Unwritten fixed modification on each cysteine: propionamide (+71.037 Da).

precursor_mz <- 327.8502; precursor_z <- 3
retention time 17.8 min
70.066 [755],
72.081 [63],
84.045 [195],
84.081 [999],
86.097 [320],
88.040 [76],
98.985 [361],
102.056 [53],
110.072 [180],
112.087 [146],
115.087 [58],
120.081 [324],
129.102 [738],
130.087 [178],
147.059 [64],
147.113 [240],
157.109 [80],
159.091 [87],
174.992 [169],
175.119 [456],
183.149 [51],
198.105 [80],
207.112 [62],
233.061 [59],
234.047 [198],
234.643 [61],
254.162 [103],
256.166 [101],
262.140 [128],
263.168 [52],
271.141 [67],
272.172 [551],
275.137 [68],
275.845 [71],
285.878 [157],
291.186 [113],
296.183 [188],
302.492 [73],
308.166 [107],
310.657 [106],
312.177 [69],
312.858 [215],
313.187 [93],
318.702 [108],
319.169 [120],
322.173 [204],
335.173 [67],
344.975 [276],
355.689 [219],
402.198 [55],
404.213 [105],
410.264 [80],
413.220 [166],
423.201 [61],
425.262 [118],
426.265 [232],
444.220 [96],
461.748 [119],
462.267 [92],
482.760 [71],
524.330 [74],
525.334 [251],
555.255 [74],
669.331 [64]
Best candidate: RRPQDGPR [high]
PTMs: none | Elemental formula: C39H68N18O12 | Calculated monoisotopic mass: 980.5264 Da | Error: +2.4 ppm | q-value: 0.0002 | Protein: Histone-lysine N-methyltransferase SETD1A (SETD1A, O15047) | Organism: Homo sapiens | Precursor neutral mass: 980.529 Da | Order not fixed by the main ion series: D5-G6
Annotated peaks:
P immonium	70.066
y2	272.172
y1	175.119
b6++	355.689
p-NH3+++	322.173
Q-NH3 immonium	84.045
b2-NH3	296.183
y7++	413.220
R-NH3 immonium	112.087
b7++	404.213
y2-H2O	254.162
y4	444.220
b3	410.264
b2++	157.109
D immonium	88.040
y5-NH3	555.255
y6++	335.173
y6	669.331

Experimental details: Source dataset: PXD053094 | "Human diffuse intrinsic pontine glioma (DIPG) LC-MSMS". The sample analysed here came from Homo sapiens. The sample: material: anti-Flag immunoprecipitate from whole-cell lysate; extract: Flag affinity pull-down, SDS-PAGE gel bands. Cleavage enzyme: trypsin. Measured on Q Exactive HF (HCD).